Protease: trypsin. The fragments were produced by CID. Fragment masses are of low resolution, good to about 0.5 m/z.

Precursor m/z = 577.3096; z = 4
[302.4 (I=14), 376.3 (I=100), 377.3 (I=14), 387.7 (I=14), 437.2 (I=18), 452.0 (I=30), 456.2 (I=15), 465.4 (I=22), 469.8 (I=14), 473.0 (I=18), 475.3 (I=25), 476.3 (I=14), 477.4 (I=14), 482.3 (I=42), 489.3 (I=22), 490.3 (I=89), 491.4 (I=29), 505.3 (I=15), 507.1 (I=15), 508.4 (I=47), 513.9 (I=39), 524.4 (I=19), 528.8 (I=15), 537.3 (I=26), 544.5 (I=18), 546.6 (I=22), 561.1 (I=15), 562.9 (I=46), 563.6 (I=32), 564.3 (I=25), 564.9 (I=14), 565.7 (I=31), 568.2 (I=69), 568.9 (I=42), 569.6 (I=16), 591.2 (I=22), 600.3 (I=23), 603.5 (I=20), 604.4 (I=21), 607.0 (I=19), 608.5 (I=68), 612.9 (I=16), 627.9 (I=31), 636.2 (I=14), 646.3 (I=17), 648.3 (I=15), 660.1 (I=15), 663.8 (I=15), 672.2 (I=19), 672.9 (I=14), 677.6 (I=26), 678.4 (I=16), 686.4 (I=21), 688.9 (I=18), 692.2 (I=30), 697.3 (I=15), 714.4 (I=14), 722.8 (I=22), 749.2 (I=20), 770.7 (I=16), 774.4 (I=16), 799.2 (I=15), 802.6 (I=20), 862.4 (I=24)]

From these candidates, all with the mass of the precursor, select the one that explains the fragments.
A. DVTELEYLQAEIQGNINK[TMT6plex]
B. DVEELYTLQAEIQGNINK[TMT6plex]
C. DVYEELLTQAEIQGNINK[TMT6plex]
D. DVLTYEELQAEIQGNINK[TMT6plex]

Choose C, DVYEELLTQAEIQGNINK[TMT6plex].

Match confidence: very high
Fragment matches: 376.3 y1, 377.3 y1 iso1, 490.3 y2, 491.4 y2 iso1, 507.1 b4, 508.4 y7++, 603.5 y3, 608.5 y9++, 636.2 b5, 646.3 b11++, 749.2 b6, 774.4 y5, 862.4 b7